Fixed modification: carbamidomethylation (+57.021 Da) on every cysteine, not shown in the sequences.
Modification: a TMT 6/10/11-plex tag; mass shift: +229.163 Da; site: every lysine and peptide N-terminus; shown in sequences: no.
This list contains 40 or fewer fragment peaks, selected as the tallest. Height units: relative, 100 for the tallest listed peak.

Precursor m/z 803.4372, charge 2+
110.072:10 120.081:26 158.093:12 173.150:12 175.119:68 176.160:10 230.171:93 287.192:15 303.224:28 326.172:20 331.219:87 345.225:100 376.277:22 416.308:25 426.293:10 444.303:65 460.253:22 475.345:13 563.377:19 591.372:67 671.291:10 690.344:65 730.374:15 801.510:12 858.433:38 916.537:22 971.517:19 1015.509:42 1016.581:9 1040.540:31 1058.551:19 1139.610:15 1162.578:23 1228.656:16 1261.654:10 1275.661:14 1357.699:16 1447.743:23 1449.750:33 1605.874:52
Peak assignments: 345.225: y3+, 230.171: whole tag, 331.219: b1+, 175.119: y1+, 591.372: b3+, 444.303: b2+, 690.344: y6+, 1605.874: precursor+, 1015.509: y9+, 303.224: a1+, 120.081: imm(F), 416.308: a2+, 1162.578: y10+, 916.537: b6+, 460.253: y4+, 326.172: internal PLD, 563.377: a3+, 1275.661: y11+, 801.510: b5+, 158.093: y1-NH3+, 1261.654: b9+, 671.291: internal PLDTED, 426.293: b2-H2O+
Interpretation: TIFPLDTEDAVR
How sure: 99%
Molecular formula: C69[13C]4H117N16[15N]O23
Precursor mass error: -0.9 ppm
Intensity explained: 74%
Bonds covered: 8 of 11
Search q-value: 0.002
Taxon: Homo sapiens
Termini: one end was not made by the enzyme
Order not shown by the fragments: P4-L5, T7-E8, A10-V11

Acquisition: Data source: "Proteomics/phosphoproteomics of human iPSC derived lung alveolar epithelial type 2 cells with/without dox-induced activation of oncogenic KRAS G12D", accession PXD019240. Sample species: Homo sapiens. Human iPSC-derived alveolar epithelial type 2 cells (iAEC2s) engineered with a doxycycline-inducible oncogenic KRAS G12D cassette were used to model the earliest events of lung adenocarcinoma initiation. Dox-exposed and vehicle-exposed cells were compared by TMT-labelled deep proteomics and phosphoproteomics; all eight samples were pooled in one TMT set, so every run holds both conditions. Recorded for this sample: strain: iPSC line with NKX2-1 GFP and SFTPC tdTomato reporters; material: iPSC-derived alveolar epithelial type 2 cells; genotype: doxycycline-inducible KRAS G12D in AAVS1; extract: whole proteome; tmt mix: doxycycline vs vehicle. Digested with trypsin. The measurements were made on Q Exactive HF-X. Where isotope peaks gave a fragment's charge, it was converted to its singly charged m/z.